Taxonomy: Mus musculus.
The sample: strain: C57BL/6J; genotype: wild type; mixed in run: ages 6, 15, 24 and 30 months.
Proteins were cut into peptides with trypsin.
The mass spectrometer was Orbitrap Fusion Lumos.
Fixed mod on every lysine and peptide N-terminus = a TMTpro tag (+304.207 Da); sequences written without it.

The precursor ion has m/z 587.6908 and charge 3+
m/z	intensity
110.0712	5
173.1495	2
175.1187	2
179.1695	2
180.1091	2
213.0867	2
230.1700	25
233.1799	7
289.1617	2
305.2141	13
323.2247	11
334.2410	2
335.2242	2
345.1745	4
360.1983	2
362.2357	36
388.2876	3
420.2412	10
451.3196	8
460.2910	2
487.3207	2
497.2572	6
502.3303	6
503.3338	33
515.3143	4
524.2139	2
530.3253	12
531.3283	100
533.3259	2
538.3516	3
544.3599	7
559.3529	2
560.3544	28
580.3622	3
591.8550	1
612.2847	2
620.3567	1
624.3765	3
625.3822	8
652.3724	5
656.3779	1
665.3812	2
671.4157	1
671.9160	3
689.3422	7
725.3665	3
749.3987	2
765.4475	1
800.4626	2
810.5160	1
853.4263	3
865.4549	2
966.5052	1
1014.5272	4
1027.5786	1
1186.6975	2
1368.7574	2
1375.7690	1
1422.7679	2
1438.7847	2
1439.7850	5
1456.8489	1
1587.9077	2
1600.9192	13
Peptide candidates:
- DISEKEK (prob. 0.45)
- DLSEKEK (prob. 0.45)
Peak identities (best match):
intact tag: 305.2141
b1: 420.2412
y1: 451.3196
b2-H2O: 515.3143
b2: 533.3259
y2: 580.3622
b3: 620.3567
y6^2: 671.4157
b4: 749.3987